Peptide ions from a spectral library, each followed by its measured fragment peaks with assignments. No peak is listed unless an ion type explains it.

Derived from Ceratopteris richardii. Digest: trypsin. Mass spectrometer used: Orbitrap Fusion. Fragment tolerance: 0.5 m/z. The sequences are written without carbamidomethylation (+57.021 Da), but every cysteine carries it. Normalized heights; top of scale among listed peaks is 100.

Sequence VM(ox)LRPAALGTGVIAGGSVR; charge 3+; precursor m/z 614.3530
mass = 361.30 | rel_int = 6.6 | ann = y_3+
mass = 418.33 | rel_int = 17.2 | ann = y_4+
mass = 419.27 | rel_int = 6.4 | ann = y_4+ M+1
mass = 434.91 | rel_int = 5.9 | ann = b_8++
mass = 475.23 | rel_int = 75.4 | ann = y_5+
mass = 476.20 | rel_int = 16.8 | ann = y_5+ M+1
mass = 513.94 | rel_int = 13.3 | ann = b_10++
mass = 542.32 | rel_int = 8.8 | ann = b_11++
mass = 546.28 | rel_int = 26.9 | ann = y_6+
mass = 547.31 | rel_int = 11.2 | ann = y_6+ M+1
mass = 582.97 | rel_int = 21.6 | ann = b_12-H2O++
mass = 591.99 | rel_int = 44.2 | ann = b_12++
mass = 639.36 | rel_int = 16.4 | ann = b_13-H2O++
mass = 648.54 | rel_int = 46.1 | ann = b_13++
mass = 659.32 | rel_int = 35.4 | ann = y_7+
mass = 684.06 | rel_int = 100.0 | ann = b_14++
mass = 712.51 | rel_int = 38.7 | ann = b_15++
mass = 784.64 | rel_int = 4.7 | ann = b_17++
ID confidence: secure